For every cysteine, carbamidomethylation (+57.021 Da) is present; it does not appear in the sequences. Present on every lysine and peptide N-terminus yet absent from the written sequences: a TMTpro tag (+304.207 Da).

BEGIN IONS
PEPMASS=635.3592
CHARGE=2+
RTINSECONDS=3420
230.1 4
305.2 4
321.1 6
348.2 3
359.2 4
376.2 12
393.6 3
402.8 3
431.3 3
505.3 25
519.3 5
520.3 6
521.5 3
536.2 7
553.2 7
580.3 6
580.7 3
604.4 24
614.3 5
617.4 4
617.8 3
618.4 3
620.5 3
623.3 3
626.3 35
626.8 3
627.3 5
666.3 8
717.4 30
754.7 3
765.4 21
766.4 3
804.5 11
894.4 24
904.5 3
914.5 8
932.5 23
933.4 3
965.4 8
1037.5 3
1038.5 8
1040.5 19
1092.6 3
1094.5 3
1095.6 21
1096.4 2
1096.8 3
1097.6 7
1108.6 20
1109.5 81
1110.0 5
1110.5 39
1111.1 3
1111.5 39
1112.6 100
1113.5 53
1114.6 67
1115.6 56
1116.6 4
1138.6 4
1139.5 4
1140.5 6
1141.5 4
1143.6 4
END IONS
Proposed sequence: AEVLSQYR - high
PTMs: only the fixed ones | Calculated monoisotopic mass: 1268.7049 Da | Mass error: -0.9 ppm | Backbone bonds with an ion: 7 of 7 | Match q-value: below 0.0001 | Protein: Leucine--tRNA ligase (leuS, A0A291Q861) | Protein's organism: Streptomyces formicae | Measured neutral mass: 1268.704 Da | Residues the ladder does not order: none
Ions assigned:
321.1 → y2-NH3
348.2 → a1
376.2 → b1
505.3 → b2
536.2 → y4-NH3
553.2 → y4
604.4 → b3
626.3 → p-H2O^2
666.3 → y5
717.4 → b4
765.4 → y6
766.4 → y6 iso1
804.5 → b5
894.4 → y7
904.5 → a6
914.5 → b6-H2O
932.5 → b6
933.4 → b6 iso1
1095.6 → b7
1096.4 → b7 iso1

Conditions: The material is from Streptomyces formicae. Conditions of this sample: material: whole-cell biomass; medium: SFM agar; time: 5 days growth. Enzyme used for proteolysis: trypsin. Setup: Orbitrap Eclipse, CID. Fragments were measured at unit resolution, so match them within 0.5 m/z.